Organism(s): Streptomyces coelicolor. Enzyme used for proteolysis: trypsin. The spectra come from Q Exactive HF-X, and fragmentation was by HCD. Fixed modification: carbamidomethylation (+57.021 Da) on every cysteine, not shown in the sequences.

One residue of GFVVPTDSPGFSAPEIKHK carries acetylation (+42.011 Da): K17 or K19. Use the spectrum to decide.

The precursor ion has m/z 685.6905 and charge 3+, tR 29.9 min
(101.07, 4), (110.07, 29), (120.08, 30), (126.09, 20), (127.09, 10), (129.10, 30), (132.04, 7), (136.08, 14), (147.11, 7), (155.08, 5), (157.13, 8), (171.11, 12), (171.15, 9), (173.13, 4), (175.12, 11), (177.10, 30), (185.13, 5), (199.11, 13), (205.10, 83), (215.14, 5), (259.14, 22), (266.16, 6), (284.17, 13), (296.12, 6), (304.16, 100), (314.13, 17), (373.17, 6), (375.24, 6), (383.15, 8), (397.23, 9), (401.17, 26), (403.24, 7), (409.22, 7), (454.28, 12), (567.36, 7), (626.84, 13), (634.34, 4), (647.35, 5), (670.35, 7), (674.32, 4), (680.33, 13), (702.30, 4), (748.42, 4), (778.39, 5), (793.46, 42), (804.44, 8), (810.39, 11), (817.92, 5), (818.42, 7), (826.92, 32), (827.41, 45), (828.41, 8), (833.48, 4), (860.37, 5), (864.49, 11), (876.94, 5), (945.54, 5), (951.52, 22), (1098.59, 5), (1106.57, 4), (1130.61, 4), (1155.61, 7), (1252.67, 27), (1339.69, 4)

Modification at K17 explains y1 at 147.11 and y2 at 284.17; modification at K19 does not. The modification resides on K17; written in full, GFVVPTDSPGFSAPEIK[+42.0106]HK.

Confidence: 0.99
Fragment matches: immonium H 110.07, immonium F 120.08, immonium K(ac)-NH3 126.09, internal PG-CO 127.09, y1-H2O 129.10, y1 147.11, internal PG 155.08, internal PT-CO 171.11, a2 177.10, internal PT 199.11, b2 205.10, y2-H2O 266.16, y2 284.17, internal PTD-H2O 296.12, b3 304.16, internal PTD 314.13, a4 375.24, y6^2+ 397.23, internal PTDS 401.17, b4 403.24, y3 454.28, y4 567.36, y11^2+ 626.84, internal PEIK[+42.0106]H 647.35, y12^2+ 670.35, y14^2+ 778.39, y6 793.46, y15-H2O^2+ 817.92, y15-H2O^2+ isotope 818.42, y15^2+ 826.92, y15^2+ isotope 827.41, y7 864.49, y8 951.52, y9 1098.59, y10 1155.61, y11 1252.67, y12 1339.69